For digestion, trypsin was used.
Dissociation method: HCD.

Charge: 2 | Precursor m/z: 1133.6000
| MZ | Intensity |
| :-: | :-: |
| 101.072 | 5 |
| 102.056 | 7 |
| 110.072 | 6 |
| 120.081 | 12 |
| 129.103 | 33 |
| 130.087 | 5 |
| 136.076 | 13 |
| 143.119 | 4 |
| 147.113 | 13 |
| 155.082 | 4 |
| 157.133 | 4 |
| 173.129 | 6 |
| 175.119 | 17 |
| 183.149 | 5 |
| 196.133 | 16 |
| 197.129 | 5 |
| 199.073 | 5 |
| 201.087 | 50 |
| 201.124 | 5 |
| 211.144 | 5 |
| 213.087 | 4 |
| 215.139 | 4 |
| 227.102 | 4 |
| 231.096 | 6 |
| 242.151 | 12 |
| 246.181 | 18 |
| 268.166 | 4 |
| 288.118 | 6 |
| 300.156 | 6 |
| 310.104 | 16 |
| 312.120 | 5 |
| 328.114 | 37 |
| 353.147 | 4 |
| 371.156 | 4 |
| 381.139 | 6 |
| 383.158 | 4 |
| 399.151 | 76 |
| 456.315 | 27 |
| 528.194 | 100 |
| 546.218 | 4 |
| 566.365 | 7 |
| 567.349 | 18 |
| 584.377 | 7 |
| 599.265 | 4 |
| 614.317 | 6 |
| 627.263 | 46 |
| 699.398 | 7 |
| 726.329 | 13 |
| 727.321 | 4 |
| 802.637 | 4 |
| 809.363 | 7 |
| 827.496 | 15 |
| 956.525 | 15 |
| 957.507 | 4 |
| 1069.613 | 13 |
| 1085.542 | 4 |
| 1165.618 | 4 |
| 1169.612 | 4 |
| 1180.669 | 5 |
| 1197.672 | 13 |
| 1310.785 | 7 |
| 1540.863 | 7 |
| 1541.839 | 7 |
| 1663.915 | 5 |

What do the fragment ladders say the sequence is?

Neutral mass 2265.185 Da (precursor m/z 1133.6000, 2+).

y series | from C-terminus | start H2O + H+ (19.018):
y1 147.113: +128.095 = K
y2 246.181: +99.068 = V
y4 456.315: +210.134 = a gap that could be L/I + P
y5 584.377: +128.062 = Q
y6 699.398: +115.021 = D
y7 827.496: +128.098 = K
y8 956.525: +129.029 = E
y9 1069.613: +113.088 = L/I
y10 1197.672: +128.059 = Q
y? 1540.863: +343.191 = residues not identified by this step
Difference between MH+ and the last y ion: 725.33 = residues not identified by this step

The b ions, taken from the N-terminus, build up from a proton (1.007):
b? 199.073: +198.066 = residues not identified by this step
b? 328.114: +129.041 = E
b? 399.151: +71.037 = A
b? 528.194: +129.043 = E
b? 627.263: +99.069 = V
b? 726.329: +99.066 = V

That gives [198.066 Da]EAEVV[343.191 Da]QLEKDQ[210.134 Da]VK; these steps do not settle the rest. Leu and Ile weigh the same, so both are written L.

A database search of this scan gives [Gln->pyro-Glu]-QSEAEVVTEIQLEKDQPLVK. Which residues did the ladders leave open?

- [Gln->pyro-Glu]-QS: calculated 198.064, observed 198.066
- TEI: calculated 343.174, observed 343.191
- PL: calculated 210.137, observed 210.134
Total: 2265.174 Da calculated, 2265.185 Da from the precursor.

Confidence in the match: 99%
Peak assignments: {"b5": 528.194, "b4": 399.151, "int. EA": 201.087, "b6": 627.263, "b3": 328.114, "y1-H2O": 129.103, "y4": 456.315, "y5-NH3": 567.349, "y2": 246.181, "b3-H2O": 310.104, "y8": 956.525, "y7": 827.496, "y9": 1069.613, "b7": 726.329, "y1": 147.113, "y10": 1197.672, "int. IQ": 242.151, "y6": 699.398, "y5": 584.377, "imm(E)": 102.056, "b8-H2O": 809.363, "y13": 1540.863, "y11": 1310.785, "b4-H2O": 381.139, "int. SEA": 288.118, "int. VT-CO": 173.129, "int. TE": 231.096, "int. AEV": 300.156, "y10-NH3": 1180.669, "imm(Q)": 101.072, "y1-NH3": 130.087, "b2": 199.073, "int. PL": 211.144, "int. PL-CO": 183.149, "int. VT": 201.124, "a6": 599.265, "a4": 371.156, "int. TE-H2O": 213.087}